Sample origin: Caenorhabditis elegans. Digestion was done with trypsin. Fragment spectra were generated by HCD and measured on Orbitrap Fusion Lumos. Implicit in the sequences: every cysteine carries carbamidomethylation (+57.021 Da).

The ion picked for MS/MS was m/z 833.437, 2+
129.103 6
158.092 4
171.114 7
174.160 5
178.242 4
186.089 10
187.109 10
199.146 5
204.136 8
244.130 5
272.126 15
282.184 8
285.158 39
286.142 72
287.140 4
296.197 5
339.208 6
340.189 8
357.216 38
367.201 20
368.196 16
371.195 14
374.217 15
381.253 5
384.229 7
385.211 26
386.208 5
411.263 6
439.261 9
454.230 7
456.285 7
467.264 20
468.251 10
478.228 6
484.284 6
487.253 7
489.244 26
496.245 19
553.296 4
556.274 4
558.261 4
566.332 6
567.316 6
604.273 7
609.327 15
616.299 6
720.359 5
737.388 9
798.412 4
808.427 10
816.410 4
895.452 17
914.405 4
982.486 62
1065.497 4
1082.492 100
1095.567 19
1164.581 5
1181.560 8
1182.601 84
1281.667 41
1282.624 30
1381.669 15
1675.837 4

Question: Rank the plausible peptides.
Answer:
- LGDVVSISSAQLEYGK (confidence 99%)

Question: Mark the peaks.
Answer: 129.10 [y(1)-18], 171.11 [b(2)], 187.11 [y(2)-17], 199.15 [int. VV], 204.14 [y(2)], 272.13 [int. GDV], 286.14 [b(3)], 357.22 [a(4)], 367.20 [y(3)], 371.20 [int. QLE], 385.21 [b(4)], 456.29 [a(5)], 478.23 [y(4)-18], 484.28 [b(5)], 496.25 [y(4)], 553.30 [b(6)-18], 609.33 [y(5)], 720.36 [y(6)-17], 737.39 [y(6)], 808.43 [y(7)], 895.45 [y(8)], 982.49 [y(9)], 1095.57 [y(10)], 1164.58 [y(11)-18], 1182.60 [y(11)], 1281.67 [y(12)]

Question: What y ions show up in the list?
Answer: y2, y3, y4, y5, y6, y7, y8, y9, y10, y11 and y12.

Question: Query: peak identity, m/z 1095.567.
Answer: m/z 1095.567 = y(10); the last 10 residues (ISSAQLEYGK), charge 1+.